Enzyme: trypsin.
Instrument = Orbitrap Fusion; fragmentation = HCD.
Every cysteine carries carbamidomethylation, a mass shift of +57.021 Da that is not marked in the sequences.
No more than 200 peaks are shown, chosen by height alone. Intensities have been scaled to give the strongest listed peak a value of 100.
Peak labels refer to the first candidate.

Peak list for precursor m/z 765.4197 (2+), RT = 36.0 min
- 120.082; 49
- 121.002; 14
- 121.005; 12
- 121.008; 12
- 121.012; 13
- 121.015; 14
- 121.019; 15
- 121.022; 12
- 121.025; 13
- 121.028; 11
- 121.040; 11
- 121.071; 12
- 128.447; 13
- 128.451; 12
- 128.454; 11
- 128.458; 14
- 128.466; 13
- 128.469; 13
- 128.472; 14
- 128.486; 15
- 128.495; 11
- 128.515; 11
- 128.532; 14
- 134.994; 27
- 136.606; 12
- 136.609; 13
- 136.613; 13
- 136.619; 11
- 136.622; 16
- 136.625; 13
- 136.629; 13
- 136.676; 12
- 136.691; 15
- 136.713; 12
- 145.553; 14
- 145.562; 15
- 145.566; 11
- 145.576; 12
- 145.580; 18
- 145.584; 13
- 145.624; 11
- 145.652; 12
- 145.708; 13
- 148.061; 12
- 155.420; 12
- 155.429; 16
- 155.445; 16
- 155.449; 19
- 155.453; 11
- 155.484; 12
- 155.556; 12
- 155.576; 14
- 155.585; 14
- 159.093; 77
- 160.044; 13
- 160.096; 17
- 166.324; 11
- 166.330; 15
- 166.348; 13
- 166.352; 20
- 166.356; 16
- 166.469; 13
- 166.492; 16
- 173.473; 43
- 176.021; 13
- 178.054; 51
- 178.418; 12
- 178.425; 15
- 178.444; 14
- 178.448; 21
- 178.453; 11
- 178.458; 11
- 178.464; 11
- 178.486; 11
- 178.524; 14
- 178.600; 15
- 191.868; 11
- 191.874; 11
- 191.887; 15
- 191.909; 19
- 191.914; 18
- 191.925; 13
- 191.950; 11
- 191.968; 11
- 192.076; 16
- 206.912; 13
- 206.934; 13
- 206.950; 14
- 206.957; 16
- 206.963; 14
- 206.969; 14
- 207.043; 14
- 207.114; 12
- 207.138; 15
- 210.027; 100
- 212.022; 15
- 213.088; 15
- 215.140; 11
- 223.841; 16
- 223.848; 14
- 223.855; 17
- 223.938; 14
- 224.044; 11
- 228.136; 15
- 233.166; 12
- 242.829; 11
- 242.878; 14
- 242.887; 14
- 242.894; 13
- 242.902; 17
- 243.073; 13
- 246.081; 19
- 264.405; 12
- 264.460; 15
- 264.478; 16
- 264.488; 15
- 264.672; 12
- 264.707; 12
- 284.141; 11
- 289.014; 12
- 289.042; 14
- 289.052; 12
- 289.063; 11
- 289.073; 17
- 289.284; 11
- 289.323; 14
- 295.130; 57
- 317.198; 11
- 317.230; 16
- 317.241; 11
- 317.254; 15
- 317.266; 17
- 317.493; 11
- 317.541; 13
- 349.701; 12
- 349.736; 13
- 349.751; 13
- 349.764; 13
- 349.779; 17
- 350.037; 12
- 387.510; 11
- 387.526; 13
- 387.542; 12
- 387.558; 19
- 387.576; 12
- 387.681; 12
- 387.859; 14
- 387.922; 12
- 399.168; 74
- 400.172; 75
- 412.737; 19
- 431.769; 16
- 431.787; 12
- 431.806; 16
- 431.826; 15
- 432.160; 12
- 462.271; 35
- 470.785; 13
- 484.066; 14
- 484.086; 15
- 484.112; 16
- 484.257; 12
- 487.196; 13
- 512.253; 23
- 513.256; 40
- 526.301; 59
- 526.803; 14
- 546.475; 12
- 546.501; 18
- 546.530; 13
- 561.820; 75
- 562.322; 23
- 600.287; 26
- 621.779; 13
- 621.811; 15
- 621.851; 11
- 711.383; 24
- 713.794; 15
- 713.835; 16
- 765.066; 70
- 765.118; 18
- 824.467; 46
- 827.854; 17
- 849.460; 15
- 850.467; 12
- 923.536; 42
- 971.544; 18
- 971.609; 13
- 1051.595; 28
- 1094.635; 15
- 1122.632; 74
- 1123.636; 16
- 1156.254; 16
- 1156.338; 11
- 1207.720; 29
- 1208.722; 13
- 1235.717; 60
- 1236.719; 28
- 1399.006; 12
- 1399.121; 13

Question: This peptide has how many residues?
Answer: Its length is 13 residues.

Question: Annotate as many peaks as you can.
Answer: 561.82 b10++, 1122.63 b10, 1235.72 b11, 526.30 b9++, 295.13 y2, 120.08 Imm-F, 824.47 b7, 923.54 b8, 462.27 b8++, 1207.72 a11, 1051.60 b9, 1236.72 b11 M+1, 711.38 b6, 562.32 b10++ M+1, 412.74 b7++, 1123.64 b10 M+1, 1094.64 a10, 526.80 b9++ M+1, 1208.72 a11 M+1, 148.06 y1

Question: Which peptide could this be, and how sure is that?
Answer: RPLSQEIVQALFE
Assignment confidence: almost certain, 99%
Next best: n/a